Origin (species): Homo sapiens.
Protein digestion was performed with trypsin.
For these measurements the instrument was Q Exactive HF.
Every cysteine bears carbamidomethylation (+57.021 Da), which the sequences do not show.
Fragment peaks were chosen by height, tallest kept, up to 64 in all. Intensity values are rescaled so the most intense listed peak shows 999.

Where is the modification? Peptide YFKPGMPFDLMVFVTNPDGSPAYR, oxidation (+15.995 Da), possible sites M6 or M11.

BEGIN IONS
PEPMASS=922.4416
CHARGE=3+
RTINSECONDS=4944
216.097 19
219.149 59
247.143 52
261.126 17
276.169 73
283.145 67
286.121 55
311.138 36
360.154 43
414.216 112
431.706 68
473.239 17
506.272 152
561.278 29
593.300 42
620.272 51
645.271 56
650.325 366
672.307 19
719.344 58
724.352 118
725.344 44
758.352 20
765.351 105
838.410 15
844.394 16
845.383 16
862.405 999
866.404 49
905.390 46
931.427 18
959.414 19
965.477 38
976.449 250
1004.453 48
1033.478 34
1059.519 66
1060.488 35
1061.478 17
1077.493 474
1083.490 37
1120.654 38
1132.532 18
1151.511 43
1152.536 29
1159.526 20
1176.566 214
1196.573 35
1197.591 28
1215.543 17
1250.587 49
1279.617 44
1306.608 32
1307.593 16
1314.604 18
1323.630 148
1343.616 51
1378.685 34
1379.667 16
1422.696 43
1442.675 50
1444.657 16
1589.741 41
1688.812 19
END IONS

b6 at 724.352, b9 at 1083.490 and b10 at 1196.573: consistent with M11, not with M6. The site is M11, and the peptide is written YFKPGMPFDLM(ox)VFVTNPDGSPAYR.

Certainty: 0.99
Explained peaks:
862.405: y8
1077.493: y10
650.325: y6
976.449: y9
1176.566: y11
506.272: y4
1323.630: y12
724.352: b6
414.216: internal KPGM
765.351: y7
276.169: internal FK
431.706: y8 2+
283.145: a2
219.149: internal VF-CO
719.344: internal PFDLM(ox)V
645.271: internal PGMPFD
286.121: internal PGM
247.143: internal VF
620.272: internal PFDLM(ox)
1343.616: b11
1442.675: b12
1279.617: b11-CH4SO
1422.696: y13
360.154: internal PFD
593.300: b5
1589.741: b13
1083.490: b9
311.138: b2
1196.573: b10
1378.685: b12-CH4SO
1306.608: y12-NH3
1159.526: y11-NH3
1688.812: b14
959.414: y9-NH3
216.097: internal TN
672.307: b11 2+
261.126: internal LM(ox)
473.239: internal PFDL
844.394: y8-H2O
845.383: y8-NH3